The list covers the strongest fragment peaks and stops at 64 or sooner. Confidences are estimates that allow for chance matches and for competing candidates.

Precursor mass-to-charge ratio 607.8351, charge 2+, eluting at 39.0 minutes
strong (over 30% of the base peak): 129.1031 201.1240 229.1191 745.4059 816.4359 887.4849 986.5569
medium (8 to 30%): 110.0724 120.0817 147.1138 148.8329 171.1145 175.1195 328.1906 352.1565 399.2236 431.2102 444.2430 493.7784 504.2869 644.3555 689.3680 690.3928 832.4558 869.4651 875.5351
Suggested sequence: DIVAATMTHKK
Confidence in the match: near certain
Elemental formula: C52H91N15O16S
Theoretical neutral mass: 1213.6489 Da
Precursor error: +5.6 ppm
Bond coverage: 6 of 10
Protein match: Amino acid ABC transporter substrate-binding protein (C3Y92_19265, A0A4P6HPM8)
Position in protein: 96-106
Precursor neutral mass: 1213.656 Da
Order not fixed by the main ion series: D1-I2, M7-K10
Peaks accounted for:
- 147.1138: y1
- 644.3555: y5
- 745.4059: y6
- 816.4359: y7
- 887.4849: y8
- 444.2430: y8^2
- 986.5569: y9
- 493.7784: y9^2
- 229.1191: b2
- 328.1906: b3
- 399.2236: b4
- 129.1031: y1-H2O
- 869.4651: y8-H2O
- 201.1240: a2
- 171.1145: int(VA)
- 110.0724: Imm-H

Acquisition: Experimental condition: material: cells; genotype: wild type; treatment: electron donor: methanol; dose: 20 mM; medium: sulfate basal medium with cobalt and vitamin B12; time: mid-exponential phase. The protease here was trypsin. Run on Orbitrap Exploris 480, fragmented with HCD.